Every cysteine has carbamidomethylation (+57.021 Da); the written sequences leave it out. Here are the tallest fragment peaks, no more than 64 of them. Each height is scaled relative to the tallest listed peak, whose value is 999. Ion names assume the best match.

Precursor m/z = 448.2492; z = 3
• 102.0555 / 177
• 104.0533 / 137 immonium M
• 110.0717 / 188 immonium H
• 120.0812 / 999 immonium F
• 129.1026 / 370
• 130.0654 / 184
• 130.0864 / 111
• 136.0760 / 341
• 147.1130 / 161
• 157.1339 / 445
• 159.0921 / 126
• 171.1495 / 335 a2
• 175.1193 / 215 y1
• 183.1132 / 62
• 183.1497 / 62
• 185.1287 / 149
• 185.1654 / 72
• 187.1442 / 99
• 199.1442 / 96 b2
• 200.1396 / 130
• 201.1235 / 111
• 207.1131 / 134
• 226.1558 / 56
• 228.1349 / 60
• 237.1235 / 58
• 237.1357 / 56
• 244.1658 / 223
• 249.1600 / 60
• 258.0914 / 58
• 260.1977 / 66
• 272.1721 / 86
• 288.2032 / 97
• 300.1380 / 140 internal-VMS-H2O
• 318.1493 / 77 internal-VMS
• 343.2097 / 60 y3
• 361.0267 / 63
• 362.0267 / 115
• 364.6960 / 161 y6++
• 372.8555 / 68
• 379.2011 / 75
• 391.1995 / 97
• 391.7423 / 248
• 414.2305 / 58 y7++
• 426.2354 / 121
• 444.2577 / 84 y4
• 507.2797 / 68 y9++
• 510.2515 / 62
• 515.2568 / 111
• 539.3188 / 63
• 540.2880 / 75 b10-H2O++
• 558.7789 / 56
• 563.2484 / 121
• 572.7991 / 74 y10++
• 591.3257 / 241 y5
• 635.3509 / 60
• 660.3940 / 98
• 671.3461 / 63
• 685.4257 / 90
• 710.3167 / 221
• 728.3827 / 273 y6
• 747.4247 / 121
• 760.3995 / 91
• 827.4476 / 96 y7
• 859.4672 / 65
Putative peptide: VVMSVVHFTPAR [99%]
PTMs: none | Error: +2.3 ppm | Intensity explained: 38% | Bonds covered: 8 of 11 | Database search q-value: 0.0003 | Neutral mass: 1341.726 Da | Termini: one end was not made by the enzyme

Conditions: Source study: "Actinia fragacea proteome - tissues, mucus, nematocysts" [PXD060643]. The sample under study is from Actinia fragacea. Experimental condition: extract: SDT buffer protein extract, trypsin digest. Peptides were produced with trypsin as the protease. The fragmentation method was HCD, and the measurements were made on Q Exactive HF.